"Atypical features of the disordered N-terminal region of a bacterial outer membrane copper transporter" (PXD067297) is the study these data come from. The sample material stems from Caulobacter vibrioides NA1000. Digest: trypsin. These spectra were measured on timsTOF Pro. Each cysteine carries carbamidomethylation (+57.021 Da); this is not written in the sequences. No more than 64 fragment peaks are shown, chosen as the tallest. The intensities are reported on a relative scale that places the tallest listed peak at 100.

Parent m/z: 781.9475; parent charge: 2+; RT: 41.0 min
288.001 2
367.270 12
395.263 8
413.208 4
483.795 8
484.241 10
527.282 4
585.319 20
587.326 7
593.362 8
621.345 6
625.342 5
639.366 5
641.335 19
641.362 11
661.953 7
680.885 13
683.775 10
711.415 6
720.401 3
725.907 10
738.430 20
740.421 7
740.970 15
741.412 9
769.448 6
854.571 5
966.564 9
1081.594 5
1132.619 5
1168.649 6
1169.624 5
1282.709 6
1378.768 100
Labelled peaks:
a4 367.270
b4 395.263
y9++ 483.795
PLSDIL internal 639.366
y6 641.335
y12++ 641.362
y13-H2O++ 680.885
y9 966.564
y10 1081.594
y11 1168.649
y13 1378.768
Best candidate: LAPLSDILVGQAHTK 90%
Formula: C70H119N19O21
Theoretical neutral mass: 1561.8828 Da
Error: -1.5 ppm
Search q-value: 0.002
Protein match: NADPH-dependent FMN reductase family protein (CCNA_01605, A0A0H3C714)
Location: 135-149
Observed mass: 1561.880 Da
Cleavage: one end was not made by the enzyme
Order taken from the database: L1-A2, I7-V9, G10-K15